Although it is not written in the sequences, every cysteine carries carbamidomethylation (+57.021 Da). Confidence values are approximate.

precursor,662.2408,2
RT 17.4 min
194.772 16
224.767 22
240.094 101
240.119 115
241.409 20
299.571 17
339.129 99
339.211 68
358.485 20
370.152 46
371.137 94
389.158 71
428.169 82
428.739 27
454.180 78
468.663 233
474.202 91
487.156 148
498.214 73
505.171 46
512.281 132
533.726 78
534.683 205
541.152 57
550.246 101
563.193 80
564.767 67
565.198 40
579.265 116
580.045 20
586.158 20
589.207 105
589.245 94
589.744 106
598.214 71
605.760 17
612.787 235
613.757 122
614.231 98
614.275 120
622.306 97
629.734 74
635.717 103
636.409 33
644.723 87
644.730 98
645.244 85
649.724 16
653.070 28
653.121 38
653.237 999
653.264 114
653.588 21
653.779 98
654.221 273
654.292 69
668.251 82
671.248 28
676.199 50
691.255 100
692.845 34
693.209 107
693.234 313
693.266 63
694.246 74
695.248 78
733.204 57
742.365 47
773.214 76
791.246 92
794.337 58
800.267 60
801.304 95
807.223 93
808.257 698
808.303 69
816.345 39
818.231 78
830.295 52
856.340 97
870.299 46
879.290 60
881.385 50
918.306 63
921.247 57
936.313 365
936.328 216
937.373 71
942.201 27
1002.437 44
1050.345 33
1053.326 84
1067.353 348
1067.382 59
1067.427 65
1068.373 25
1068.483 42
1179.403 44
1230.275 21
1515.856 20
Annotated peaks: y3 +Y[Phospho]DK (505.171); y5 +GM (693.234); y6 +D (808.257); y7 +A (879.290); y8 +G (936.313); y8^2 (468.663); y9 +M (1067.353); y10^2 +Q (598.214); y3-H2O (487.156); y5-NH3 (676.199); y6-NH3 (791.246); y8-H2O (918.306); y9-NH3 (1050.345); y10-H2O^2 (589.207); b2-NH3 (240.094); b3-H2O (370.152); b3-NH3 (371.137); b5-H2O (498.214); b6-NH3 (614.231); b7-NH3 (671.248); b8-H2O (801.304); precursor-H2O^2 (653.237)
Matches: {"QQMGADGMY[Phospho]DK": 0.99}
Formula: C50H79N14O22PS2
Calculated mass: 1322.4672 Da
Explained intensity: 42%
Bonds covered: 7 of 10
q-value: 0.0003
Source protein: Paired box protein Pax-6 (PAX6, P26367)
Residues: 135-145
Organism: Homo sapiens
Measured neutral mass: 1322.467 Da
Order not fixed by the main ion series: G7-M8, Y9-K11

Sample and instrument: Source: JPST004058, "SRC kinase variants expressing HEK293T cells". Sample source (organism): Homo sapiens. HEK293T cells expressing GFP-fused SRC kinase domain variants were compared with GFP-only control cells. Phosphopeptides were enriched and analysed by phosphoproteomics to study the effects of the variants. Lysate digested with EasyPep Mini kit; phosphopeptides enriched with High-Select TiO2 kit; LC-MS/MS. Sample details: strain: HEK293T; material: cell lysate; extract: TiO2 phosphopeptide enrichment. The digest was prepared with trypsin.